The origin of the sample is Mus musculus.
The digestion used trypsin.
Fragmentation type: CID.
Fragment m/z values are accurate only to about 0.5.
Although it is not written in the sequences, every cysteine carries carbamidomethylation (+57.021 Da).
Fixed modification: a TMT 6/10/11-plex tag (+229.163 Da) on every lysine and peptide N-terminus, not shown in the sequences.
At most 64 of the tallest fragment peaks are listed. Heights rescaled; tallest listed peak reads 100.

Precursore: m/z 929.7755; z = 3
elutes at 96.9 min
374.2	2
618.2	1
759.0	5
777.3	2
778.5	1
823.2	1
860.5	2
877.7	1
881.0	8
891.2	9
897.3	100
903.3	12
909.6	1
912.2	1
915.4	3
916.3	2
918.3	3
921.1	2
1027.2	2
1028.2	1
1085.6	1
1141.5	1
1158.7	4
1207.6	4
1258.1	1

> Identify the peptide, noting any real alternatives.
EFPALEQKDEDS[Phospho]LEEDAQR
Probability correct: 99%

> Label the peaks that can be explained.
897.3 prec-98^3
881.0 b11^2
759.0 b9^2
1207.6 b16^2
1158.7 b16-98^2
915.4 b12-98^2

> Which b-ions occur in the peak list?
b9, b11 and b16.